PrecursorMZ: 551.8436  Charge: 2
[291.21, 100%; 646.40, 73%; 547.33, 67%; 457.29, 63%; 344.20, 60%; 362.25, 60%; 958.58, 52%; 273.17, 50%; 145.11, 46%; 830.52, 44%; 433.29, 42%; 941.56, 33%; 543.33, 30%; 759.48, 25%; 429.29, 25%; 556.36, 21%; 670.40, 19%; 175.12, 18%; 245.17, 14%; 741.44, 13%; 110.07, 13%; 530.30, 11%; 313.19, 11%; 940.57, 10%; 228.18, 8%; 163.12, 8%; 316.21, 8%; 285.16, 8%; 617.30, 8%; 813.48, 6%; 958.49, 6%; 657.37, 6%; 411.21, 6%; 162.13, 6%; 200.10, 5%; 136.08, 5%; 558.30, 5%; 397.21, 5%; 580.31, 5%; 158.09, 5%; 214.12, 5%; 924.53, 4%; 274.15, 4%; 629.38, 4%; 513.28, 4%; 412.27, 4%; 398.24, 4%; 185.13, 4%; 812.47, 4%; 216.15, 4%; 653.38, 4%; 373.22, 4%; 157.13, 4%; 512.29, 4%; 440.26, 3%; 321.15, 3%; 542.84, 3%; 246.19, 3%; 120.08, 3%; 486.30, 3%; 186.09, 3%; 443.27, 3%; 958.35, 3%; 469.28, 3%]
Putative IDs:
1. [+144.1021]-QAIVNAAK[+144.1021]: 99%
PTMs: an iTRAQ 4-plex tag on the N-terminus and an iTRAQ 4-plex tag on K8 | Chemical formula: C43[13C]6H87N13[15N]2O13 | Calculated monoisotopic mass: 1101.6750 Da | Error: -2.1 ppm | Intensity explained: 76% | Cleavages seen: 7 of 7 | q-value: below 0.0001 | Neutral mass: 1101.673 Da | Residues the ladder does not order: none
Assignments: y(1) at 291.21, y(5) at 646.40, y(4) at 547.33, b(3) at 457.29, b(2) at 344.20, y(2) at 362.25, b(1) at 273.17, tag ion at 145.11, y(7) at 830.52, y(3) at 433.29, prec-NH3^2 at 543.33, y(6) at 759.48, a(3) at 429.29, b(4) at 556.36, b(5) at 670.40, a(1) at 245.17, b(6) at 741.44, y(4)-NH3 at 530.30, a(2) at 316.21, internal-VNA at 285.16, internal-NA-CO at 158.09, internal-VN at 214.12, y(5)-NH3 at 629.38, internal-AIVN at 398.24, internal-AI at 185.13, b(7) at 812.47, b(5)-NH3 at 653.38, internal-AI-CO at 157.13, b(3)-NH3 at 440.26, prec-H2O^2 at 542.84, internal-NA at 186.09

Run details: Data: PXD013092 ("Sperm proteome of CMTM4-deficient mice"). The sample material stems from Mus musculus. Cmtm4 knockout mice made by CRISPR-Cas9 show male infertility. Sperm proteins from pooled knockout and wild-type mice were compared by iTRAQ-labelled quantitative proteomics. Sample conditions: material: sperm; itraq mix: Cmtm4 knockout and wild type. Enzyme: trypsin. The spectra were recorded on Q Exactive.